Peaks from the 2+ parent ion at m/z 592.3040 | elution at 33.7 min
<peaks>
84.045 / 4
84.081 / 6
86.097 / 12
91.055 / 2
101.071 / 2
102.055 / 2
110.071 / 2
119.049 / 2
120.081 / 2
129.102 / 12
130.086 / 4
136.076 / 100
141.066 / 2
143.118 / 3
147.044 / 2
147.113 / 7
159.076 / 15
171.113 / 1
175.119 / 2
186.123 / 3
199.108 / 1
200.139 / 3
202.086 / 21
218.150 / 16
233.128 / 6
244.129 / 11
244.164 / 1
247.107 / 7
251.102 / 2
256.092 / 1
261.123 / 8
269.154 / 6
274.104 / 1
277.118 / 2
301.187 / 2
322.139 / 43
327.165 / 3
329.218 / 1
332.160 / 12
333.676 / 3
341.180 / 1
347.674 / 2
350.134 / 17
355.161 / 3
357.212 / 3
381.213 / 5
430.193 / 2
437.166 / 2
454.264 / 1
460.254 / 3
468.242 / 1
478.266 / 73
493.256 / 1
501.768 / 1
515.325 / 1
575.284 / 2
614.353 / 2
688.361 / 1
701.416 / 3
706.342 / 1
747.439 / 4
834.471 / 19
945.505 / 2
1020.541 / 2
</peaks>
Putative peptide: (+57.02)-YESGVIPYAK [leaning]; else YE(+57.02)SGVIPYAK [doubtful]
Positional isomers that this scan does not fully resolve.
Source protein: Ribulose bisphosphate carboxylase large chain (rbcL, Q9TK52)
Position in protein: 16-25
Taxon: Phaeodactylum tricornutum
Fragment assignments, assuming the first:
ion	m/z
imm. E-H2O	84.045
imm. K-NH3	84.081
imm. L/I	86.097
imm. E	102.055
y1-H2O	129.102
y1-NH3	130.086
imm. Y	136.076
y1	147.113
y2-H2O	200.139
y2	218.150
internal PY-CO	233.128
internal SGV	244.129
internal ESG-H2O	256.092
internal PY	261.123
internal ESG	274.104
a2	322.139
internal PYA	332.160
b2	350.134
internal SGVI	357.212
y3	381.213
b3	437.166
y4-H2O	460.254
y4	478.266
b6	706.342
y7	747.439
y8	834.471
y9-H2O	945.505

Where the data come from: This one is from Phaeodactylum tricornutum. Sample details: material: cells. Proteins were digested with trypsin. Spectra were acquired on Q Exactive Plus.